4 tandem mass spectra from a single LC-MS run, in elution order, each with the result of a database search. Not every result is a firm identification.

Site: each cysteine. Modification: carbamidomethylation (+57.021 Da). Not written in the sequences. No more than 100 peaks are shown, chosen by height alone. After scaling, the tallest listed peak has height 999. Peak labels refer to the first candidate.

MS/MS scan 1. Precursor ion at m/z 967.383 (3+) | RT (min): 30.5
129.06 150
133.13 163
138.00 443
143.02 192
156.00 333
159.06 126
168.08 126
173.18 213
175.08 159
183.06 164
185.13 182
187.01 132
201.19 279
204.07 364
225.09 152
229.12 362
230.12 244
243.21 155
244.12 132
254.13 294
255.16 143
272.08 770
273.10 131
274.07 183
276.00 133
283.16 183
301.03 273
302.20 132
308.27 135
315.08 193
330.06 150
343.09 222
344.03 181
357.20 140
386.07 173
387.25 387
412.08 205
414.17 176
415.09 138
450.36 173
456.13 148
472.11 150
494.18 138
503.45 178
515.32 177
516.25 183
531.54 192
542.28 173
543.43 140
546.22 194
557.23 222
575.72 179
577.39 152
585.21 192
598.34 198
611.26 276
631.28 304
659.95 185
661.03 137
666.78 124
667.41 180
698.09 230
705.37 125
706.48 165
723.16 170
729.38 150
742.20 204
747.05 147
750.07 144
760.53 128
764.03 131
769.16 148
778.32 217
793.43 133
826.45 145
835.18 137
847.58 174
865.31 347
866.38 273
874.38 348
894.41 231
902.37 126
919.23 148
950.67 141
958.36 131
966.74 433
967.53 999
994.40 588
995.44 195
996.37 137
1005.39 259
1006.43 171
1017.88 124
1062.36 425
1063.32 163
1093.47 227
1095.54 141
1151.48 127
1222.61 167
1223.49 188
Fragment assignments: 175.08 y1, 272.08 y2, 386.07 y3, 546.22 y4, 1005.39 y8, 1062.36 y9, 1222.61 y20++, 229.12 b2, 456.13 b4, 585.21 b5, 919.23 b15++, 254.13 y2-H2O, 201.19 a2, 557.23 a5, 1006.43 y8 isotope, 1063.32 y9 isotope
Call: VEINEICDCGTEEQCGPDSCCNPR isolated at M+1
Match probability: 90%
Alternative assignments: none in contention
Backbone bonds with an ion: 9 of 23
From protein: ADAM metallopeptidase domain 32 (A0A4X1VWW7)
Taxon: Sus scrofa

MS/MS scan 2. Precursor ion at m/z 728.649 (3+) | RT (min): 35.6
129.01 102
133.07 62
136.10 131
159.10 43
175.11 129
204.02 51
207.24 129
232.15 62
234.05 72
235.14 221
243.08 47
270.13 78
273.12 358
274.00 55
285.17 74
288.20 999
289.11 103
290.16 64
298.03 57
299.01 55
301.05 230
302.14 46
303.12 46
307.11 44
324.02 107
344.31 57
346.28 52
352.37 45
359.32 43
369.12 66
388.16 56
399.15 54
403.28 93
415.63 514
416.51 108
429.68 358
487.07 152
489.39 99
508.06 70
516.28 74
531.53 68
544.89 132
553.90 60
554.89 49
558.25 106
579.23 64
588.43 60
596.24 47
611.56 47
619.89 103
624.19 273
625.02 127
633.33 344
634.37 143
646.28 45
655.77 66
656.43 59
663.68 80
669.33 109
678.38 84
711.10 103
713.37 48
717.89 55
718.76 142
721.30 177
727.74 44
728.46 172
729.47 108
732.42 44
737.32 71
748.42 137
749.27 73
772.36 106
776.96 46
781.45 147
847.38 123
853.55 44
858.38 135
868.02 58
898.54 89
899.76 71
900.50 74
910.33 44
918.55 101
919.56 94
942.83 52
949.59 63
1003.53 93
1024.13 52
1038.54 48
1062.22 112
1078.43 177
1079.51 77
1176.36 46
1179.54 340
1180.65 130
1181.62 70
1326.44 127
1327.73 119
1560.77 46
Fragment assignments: 175.11 y1, 288.20 y2, 403.28 y3, 633.33 y5, 748.42 y6, 847.38 y7, 918.55 y8, 1078.43 y9, 1179.54 y10, 663.68 y11++, 732.42 y12++, 1560.77 y13, 1024.13 y16++, 301.05 b2, 624.19 b4, 721.30 b5, 858.38 b6, 429.68 b6++, 553.90 b8++, 669.33 b10++, 718.76 b11++, 544.89 b8-H2O++, 273.12 a2, 596.24 a4, 136.10 immonium Y, 625.02 b4 isotope, 634.37 y5 isotope, 749.27 y6 isotope, 1079.51 y9 isotope, 1180.65 y10 isotope
Call: HYCYPHFTCAVDTEN[+0.9840]IR
Match probability: 99%
Alternative assignments: none in contention
Backbone bonds with an ion: 14 of 16

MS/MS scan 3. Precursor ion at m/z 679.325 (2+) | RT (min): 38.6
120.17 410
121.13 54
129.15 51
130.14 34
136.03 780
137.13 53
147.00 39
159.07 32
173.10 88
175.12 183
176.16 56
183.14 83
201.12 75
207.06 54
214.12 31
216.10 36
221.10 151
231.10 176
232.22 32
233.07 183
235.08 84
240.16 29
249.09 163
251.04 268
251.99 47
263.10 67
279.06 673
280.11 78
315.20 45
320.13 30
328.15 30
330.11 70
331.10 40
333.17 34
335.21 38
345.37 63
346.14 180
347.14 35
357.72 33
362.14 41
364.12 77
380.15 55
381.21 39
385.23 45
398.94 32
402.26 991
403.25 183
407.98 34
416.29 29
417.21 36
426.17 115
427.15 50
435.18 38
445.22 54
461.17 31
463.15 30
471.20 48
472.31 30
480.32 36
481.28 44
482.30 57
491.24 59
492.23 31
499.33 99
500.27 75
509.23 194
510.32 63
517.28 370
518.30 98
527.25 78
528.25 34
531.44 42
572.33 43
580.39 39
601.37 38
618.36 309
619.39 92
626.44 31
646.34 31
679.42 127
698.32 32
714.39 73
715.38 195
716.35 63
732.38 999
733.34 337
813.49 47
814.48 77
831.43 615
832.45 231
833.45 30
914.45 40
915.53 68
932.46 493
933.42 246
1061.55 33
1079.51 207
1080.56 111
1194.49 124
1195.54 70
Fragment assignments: 175.12 y1, 345.37 y3, 402.26 y4, 517.28 y5, 618.36 y6, 732.38 y7, 831.43 y8, 932.46 y9, 1079.51 y10, 1194.49 y11, 279.06 b2, 426.17 b3, 527.25 b4, 328.15 y3-NH3, 385.23 y4-NH3, 601.37 y6-NH3, 714.39 y7-H2O, 715.38 y7-NH3, 814.48 y8-NH3, 914.45 y9-H2O, 915.53 y9-NH3, 1061.55 y10-H2O, 509.23 b4-H2O, 251.04 a2, 499.33 y5-H2O or a4, 120.17 immonium F, 403.25 y4 isotope, 510.32 b4-H2O isotope, 518.30 y5 isotope, 528.25 b4 isotope, 619.39 y6 isotope, 716.35 y7-NH3 isotope, 733.34 y7 isotope, 832.45 y8 isotope, 933.42 y9 isotope, 1080.56 y10 isotope, 1195.54 y11 isotope
Call: YDFTVNTN[+0.9840]GGLR
Match probability: 95%
Alternative assignments: none in contention
Backbone bonds with an ion: 10 of 11

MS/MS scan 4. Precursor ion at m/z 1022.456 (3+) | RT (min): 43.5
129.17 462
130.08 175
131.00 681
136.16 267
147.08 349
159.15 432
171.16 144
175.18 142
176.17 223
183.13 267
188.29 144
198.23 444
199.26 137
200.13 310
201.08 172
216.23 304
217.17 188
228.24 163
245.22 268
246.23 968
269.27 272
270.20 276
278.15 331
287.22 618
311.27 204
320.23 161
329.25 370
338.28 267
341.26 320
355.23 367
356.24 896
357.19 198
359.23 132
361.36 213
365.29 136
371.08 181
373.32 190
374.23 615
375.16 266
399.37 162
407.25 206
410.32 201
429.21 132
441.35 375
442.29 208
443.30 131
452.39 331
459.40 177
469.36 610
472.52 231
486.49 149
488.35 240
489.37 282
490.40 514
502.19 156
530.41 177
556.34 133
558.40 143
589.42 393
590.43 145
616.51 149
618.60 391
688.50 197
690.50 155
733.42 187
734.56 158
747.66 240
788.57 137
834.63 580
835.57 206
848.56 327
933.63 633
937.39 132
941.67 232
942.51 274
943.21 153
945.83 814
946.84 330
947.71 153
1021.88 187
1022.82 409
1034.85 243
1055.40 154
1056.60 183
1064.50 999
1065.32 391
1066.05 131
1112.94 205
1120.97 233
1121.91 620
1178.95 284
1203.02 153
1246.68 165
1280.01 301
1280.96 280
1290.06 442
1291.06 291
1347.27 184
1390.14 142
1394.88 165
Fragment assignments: 147.08 y1, 246.23 y2, 361.36 y3, 490.40 y4, 618.60 y5, 747.66 y6, 834.63 y7, 933.63 y8, 1121.91 y10, 1394.88 y13, 1120.97 y20++, 1203.02 y21++, 159.15 b2, 287.22 b3, 374.23 b4, 129.17 y1-H2O, 228.24 y2-H2O, 269.27 b3-H2O, 270.20 b3-NH3, 356.24 b4-H2O, 469.36 b5-H2O, 556.34 b6-H2O, 131.00 a2, 136.16 immonium Y, 357.19 b4-H2O isotope, 835.57 y7 isotope
Call: SAQSLSSYNPFEDEDDTGSTVSEKEDVK isolated at M+1
Match probability: 80%
Alternative assignments: SAQSLSSYN[+0.9840]PFEDEDDTGSTVSEKEDVK (prob. 20%)
The 1 Da shift has two readings: isotope or deamidation.

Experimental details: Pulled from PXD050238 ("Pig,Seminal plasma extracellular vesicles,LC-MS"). Sample source (organism): Sus scrofa domesticus. Proteomics of seminal plasma extracellular vesicles from boars with extremely high or low sperm motility, to find protein biomarkers related to sperm motility. Twelve boars were studied, six per motility group. The sample: strain: Yorkshire; material: seminal plasma extracellular vesicles; extract: ultracentrifugation-isolated vesicles, urea lysis, FASP trypsin digest. Cleaved with trypsin. Mass spectrometer: Orbitrap Fusion. Fragmentation method: HCD. Fragment tolerance: 0.5 m/z.